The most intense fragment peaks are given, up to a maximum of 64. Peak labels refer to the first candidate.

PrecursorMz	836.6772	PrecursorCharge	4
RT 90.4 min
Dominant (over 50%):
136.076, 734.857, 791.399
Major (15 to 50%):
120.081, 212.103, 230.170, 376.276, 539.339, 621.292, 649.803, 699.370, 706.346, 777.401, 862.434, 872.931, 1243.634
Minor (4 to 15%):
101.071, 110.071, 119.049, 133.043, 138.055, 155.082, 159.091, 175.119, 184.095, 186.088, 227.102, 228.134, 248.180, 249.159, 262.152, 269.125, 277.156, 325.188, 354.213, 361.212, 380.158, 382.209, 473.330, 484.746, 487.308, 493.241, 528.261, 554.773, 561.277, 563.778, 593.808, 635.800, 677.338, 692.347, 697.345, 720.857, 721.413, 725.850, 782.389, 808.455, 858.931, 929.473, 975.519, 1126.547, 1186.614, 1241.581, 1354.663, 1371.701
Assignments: imm. Q at 101.071 | imm. H at 110.071 | imm. C(cam) at 133.043 | imm. Y at 136.076 | tag ion at 230.170 | y(1) at 376.276 | int VYHQ at 528.261 | b(4) at 721.413 | b(5)-NH3 at 791.399 | b(8) at 1241.581
Rank 1: [TMT6plex]-DQIISC[Carbamidomethyl]C[Carbamidomethyl]LAVYHQVC[Carbamidomethyl]QTMLPTPTK[TMT6plex] with a sodium ion in place of a proton (+21.982 Da); the site is not settled (prob. 25%)

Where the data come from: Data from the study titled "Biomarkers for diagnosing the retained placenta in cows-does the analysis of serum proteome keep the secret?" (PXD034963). The sample analysed here came from Bos taurus. Experimental condition: material: serum; time: 12-24 h after calving; mixed groups: retained placenta and physiologic puerperium samples plus pooled internal standard. Proteins were subjected to digestion with trypsin. The mass spectrometer was Q Exactive.